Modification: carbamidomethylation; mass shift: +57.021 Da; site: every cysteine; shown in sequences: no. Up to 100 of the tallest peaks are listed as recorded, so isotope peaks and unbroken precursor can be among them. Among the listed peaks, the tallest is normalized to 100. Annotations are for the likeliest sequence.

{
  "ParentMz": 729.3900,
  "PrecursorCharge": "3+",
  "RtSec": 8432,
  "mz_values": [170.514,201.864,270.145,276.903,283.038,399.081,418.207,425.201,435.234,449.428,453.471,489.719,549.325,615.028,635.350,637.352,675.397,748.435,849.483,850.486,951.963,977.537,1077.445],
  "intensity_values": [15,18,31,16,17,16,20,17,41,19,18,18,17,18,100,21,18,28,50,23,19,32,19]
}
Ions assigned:
435.234 → y3 +PYR
635.350 → y5 +SL
748.435 → y6 +I
849.483 → y7 +T
977.537 → y8 +Q
418.207 → y3-NH3
270.145 → PAT internal
850.486 → y7 isotope
Rank 1: LSYPATLNSYVQTISLPYR
How sure: 0.90
PTMs: none
Chemical formula: C101H156N24O30
Calculated mass: 2185.1419 Da
Explained intensity: 55%
Bond coverage: 5 of 18
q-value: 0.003
Protein: trypsin (LOC115578952, A0A671W1D8)
Position in protein: 111-129
Organism: Sparus aurata
Measured neutral mass: 2185.148 Da
Order not fixed by the main ion series: L1-V11, S15-L16, P17-R19

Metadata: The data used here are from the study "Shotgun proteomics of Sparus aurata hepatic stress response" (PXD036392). The specimen is from Sparus aurata. The sample: material: liver; trial: net handling; time: 45 days. The proteins underwent trypsin digestion. These spectra were measured on Q Exactive.